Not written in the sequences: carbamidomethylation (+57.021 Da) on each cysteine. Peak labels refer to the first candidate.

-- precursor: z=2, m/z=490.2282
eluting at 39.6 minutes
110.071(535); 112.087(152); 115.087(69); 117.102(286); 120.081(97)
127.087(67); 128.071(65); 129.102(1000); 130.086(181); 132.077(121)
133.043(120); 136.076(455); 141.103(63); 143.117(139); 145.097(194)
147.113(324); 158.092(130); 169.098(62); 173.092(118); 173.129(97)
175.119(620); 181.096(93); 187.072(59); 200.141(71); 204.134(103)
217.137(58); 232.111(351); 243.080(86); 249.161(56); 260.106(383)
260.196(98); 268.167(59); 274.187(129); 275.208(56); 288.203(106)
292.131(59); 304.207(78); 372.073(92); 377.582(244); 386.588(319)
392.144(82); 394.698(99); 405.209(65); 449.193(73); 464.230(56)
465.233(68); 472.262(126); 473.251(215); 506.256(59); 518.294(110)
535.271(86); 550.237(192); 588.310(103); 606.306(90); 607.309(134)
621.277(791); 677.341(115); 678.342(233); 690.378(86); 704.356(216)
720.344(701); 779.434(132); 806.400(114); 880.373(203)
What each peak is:
- 112.087: immonium R-NH3
- 133.043: immonium C(cam)
- 158.092: y1-NH3
- 175.119: y1
- 232.111: a2
- 260.106: b2
- 449.193: y3
- 550.237: y4
- 621.277: y5
- 720.344: y6
- 880.373: y7
First choice: VCVATCNR (0.99)
Modified residues: only the fixed ones | Precursor error: +4.4 ppm | Matched intensity: 32% | Bond coverage: 6 of 7 | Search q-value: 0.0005 | Source protein: Bifunctional UDP-N-acetylglucosamine 2-epimerase/N-acetylmannosamine kinase (Gne, Q91WG8) | Protein positions: 12-19 | Protein's organism: Mus musculus | Neutral mass: 978.442 Da | Residues whose order the peaks leave open: C6-N7

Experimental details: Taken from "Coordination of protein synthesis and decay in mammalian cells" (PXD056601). Organism of origin: Mus musculus. Peptides were produced with trypsin as the protease. Spectra were acquired by HCD fragmentation; the instrument was Orbitrap Exploris 480.